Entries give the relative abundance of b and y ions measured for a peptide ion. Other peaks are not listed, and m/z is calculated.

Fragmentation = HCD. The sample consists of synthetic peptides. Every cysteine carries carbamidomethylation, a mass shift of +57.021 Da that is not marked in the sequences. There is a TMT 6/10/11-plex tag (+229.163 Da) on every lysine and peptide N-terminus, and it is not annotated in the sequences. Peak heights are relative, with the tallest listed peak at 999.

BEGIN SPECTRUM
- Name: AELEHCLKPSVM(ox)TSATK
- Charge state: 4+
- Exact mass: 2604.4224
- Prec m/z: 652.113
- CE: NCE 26
#mass  Height  label
376.276  333  y1
405.221  333  b5 2+
477.323  666  y2
480.608  999  b8 3+
485.237  333  b6 2+
541.779  166  b7 2+
548.361  666  y3
574.992  333  b11 3+
583.818  333  y9 2+
624.004  999  b12 3+
635.393  500  y4
645.358  333  y13 3+
657.686  500  b13 3+
672.377  333  b4
686.697  500  b14 3+
710.376  333  b15 3+
720.408  833  b8 2+
736.440  500  y5
762.447  333  y10 2+
818.989  333  y11 2+
861.984  166  b11 2+
899.004  333  y12 2+
1166.629  166  y9
END SPECTRUM

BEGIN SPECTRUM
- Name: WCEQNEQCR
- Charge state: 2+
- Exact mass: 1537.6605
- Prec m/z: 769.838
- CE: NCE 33
#mass  Height  label
175.119  666  y1
416.250  999  b1
463.208  666  y3
576.280  333  b2
705.323  666  b3
833.381  333  b4
834.352  666  y6
947.424  333  b5
1076.467  666  b6
1123.426  666  y8
END SPECTRUM

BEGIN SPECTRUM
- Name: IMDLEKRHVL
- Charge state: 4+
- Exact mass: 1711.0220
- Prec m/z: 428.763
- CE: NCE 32
#mass  Height  label
132.102  170  y1
231.170  110  y2
294.534  40  y5 3+
343.254  539  b1
368.229  30  y3
375.243  170  y7 3+
441.298  250  y5 2+
448.941  599  b7 3+
474.295  190  b2
494.627  999  b8 3+
505.819  599  y6 2+
524.330  40  y4
527.650  250  b9 3+
562.361  280  y7 2+
589.322  829  b3
594.857  40  b6 2+
619.875  380  y8 2+
672.907  260  b7 2+
685.395  70  y9 2+
702.406  60  b4
831.448  50  b5
END SPECTRUM

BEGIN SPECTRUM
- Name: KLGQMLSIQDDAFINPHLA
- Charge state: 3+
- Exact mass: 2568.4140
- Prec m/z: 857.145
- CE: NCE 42
#mass  Height  label
294.218  140  b1 2+
340.198  280  y3
350.760  40  b2 2+
379.270  110  b3 2+
437.251  210  y4
443.300  729  b4 2+
508.820  639  b5 2+
565.362  739  b6 2+
587.428  230  b1
608.878  999  b7 2+
665.420  220  b8 2+
700.512  90  b2
729.449  190  b9 2+
757.534  90  b3
786.963  190  b10 2+
844.476  899  b11 2+
879.995  290  b12 2+
885.592  210  b4
1016.633  130  b5
1129.717  140  b6
1216.749  130  b7
END SPECTRUM

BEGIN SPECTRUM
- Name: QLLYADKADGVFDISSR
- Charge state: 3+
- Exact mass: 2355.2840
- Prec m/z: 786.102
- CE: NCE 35
#mass  Height  label
120.081  70  Imm-F
175.119  290  y1
262.151  60  y2
349.183  100  y3
358.229  500  b1
462.267  999  y4
471.313  400  b2
577.294  40  y5
584.397  340  b3
645.895  140  b7 2+
681.413  110  b8 2+
712.391  739  y11 2+
724.362  70  y6
738.927  769  b9 2+
747.460  190  b4
767.438  240  b10 2+
769.904  70  y12 2+
805.423  140  y13 2+
816.972  220  b11 2+
818.497  90  b5
823.431  40  y7
880.452  819  y8
886.954  200  y14 2+
890.506  100  b12 2+
933.524  420  b6
943.497  190  y15 2+
948.019  809  b13 2+
995.479  110  y9
1000.039  250  y16 2+
1004.561  60  b14 2+
1048.077  40  b15 2+
1066.516  100  y10
1091.593  170  b16 2+
1423.774  30  y11
1538.801  40  y12
1609.838  30  y13
1772.902  10  y14
END SPECTRUM

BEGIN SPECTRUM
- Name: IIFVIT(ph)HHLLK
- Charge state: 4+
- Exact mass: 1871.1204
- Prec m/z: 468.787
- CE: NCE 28
#mass  Height  label
245.184  10  y2 2+
301.726  10  y3 2+
343.254  290  b1
370.255  120  y4 2+
376.276  300  y1
390.891  70  y7 3+
423.914  60  y8 3+
438.784  180  y5 2+
456.338  959  b2
461.930  20  b9 3+
472.937  60  y9 3+
489.360  320  y2
529.292  80  y6 2+
567.320  20  b7 2+
585.833  260  y7 2+
602.444  190  y3
603.407  999  b3
635.368  280  y8 2+
692.391  20  b9 2+
702.475  300  b4
708.902  70  y9 2+
739.503  120  y4
END SPECTRUM